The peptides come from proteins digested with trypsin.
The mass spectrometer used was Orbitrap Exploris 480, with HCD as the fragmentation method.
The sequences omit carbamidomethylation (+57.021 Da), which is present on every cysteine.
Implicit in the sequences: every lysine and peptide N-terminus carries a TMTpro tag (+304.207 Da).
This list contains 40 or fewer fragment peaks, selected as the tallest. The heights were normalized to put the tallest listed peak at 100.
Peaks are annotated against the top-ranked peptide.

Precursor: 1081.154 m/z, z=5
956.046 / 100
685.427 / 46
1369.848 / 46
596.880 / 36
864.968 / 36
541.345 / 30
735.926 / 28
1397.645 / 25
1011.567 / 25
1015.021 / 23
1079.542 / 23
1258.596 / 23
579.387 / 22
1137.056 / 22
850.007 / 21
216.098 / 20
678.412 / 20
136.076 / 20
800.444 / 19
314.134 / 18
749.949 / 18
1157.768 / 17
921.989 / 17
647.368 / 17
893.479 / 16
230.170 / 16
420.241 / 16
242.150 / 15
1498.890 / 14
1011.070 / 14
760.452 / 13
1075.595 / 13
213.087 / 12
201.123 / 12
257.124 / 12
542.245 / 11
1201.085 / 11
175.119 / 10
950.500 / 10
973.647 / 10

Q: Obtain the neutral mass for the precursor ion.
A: In daltons, 5400.734, from (m/z − 1.00728) × 5.

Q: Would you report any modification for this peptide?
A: No, none.

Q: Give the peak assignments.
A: y1 +R (175.119); y5 (541.345); y6 +K (973.647); y8 +AI (1157.768); y8^2+ (579.387); y10 +PD (1369.848); y10^2+ (685.427); y11 +E (1498.890); y11^2+ (749.949); y13^2+ +TV (850.007); y15^2+ +PD (956.046); b1 +D (420.241); b3 +NI (647.368); b4 +L (760.452); b5^2+ +K (596.880); b6^2+ +Y (678.412); b7^2+ +D (735.926); b8^2+ +E (800.444); b9^2+ +E (864.968); b10^2+ +G (893.479); b11^2+ +G (921.989); b12^2+ +G (950.500); b13^2+ +E (1015.021); b14^2+ +E (1079.542); b15^2+ +D (1137.056); b16^2+ +Q (1201.085); b17^2+ +D (1258.596); b19^2+ +YD (1397.645); y16-18^2+ (1011.070); y16-17^2+ (1011.567); y17-17^2+ (1075.595); int. LS (201.123); int. PD (213.087); int. SQ (216.098); int. QL (242.150); int. QQ (257.124); int. PDT (314.134); int. PDTVE (542.245); immonium Y (136.076)

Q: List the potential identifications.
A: DNILKYDEEGGGEEDQDYDLSQLQQPDTVEPDAIKPVGIR
Probability correct: 99%

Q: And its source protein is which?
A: Cadherin-2 (CDH2, P19022), residues 768 to 807.

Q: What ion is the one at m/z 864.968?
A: Ion b9^2+ is the peak at m/z 864.968: the first 9 residues (DNILKYDEE), charge 2+.

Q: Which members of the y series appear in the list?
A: y1, y5, y6, y8, y10, y11, y13 and y15.